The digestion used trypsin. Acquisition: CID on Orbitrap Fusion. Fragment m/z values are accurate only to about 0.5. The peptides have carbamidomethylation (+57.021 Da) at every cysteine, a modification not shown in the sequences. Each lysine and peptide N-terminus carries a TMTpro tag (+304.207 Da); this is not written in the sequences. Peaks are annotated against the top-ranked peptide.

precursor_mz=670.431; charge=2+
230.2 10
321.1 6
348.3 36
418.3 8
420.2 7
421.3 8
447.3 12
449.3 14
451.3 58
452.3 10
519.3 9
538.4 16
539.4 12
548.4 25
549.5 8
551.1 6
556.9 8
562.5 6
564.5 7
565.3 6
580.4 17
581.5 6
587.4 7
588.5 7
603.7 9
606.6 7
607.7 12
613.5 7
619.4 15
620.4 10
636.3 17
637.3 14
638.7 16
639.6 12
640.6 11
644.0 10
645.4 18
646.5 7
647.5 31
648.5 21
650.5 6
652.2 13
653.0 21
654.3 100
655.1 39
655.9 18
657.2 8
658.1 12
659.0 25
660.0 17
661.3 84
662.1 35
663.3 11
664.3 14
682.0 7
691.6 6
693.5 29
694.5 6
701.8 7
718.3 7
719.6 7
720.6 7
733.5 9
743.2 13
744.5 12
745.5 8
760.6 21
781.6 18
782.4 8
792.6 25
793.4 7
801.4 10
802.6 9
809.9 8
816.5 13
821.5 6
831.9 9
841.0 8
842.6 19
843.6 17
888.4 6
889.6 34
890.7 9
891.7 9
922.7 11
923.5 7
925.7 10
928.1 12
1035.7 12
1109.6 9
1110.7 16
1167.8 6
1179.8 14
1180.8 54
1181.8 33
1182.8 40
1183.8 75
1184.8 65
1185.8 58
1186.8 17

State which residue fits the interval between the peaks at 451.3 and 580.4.
The gap amounts to 129.1; the matching residue is glutamate (E) at residue mass 129.0.

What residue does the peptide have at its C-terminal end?
The residue is lysine (K).

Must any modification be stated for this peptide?
Modifications to report: none.

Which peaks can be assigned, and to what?
y1 +K at 451.3 | y2 +E at 580.4 | y3 +L at 693.5 | y4 +V at 792.6 | y5 +V at 891.7 | b2 +GS at 449.3 | b3 +V at 548.4 | b4 +V at 647.5 | b5 +L at 760.6 | b6 +E at 889.6 | y2-H2O at 562.5 | a2 at 421.3 | p-H2O²⁺ at 661.3 | y1 M+1 at 452.3 | b3 M+1 at 549.5 | y2 M+1 at 581.5 | y3 M+1 at 694.5 | b6 M+1 at 890.7

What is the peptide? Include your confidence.
GSVVLEK (95%)

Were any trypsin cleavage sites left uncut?
Missed sites: 0.

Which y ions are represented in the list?
y1, y2, y3, y4 and y5.

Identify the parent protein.
Dedicator of cytokinesis protein 11 (DOCK11, Q5JSL3), residues 30 to 36.

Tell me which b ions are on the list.
b2, b3, b4, b5 and b6.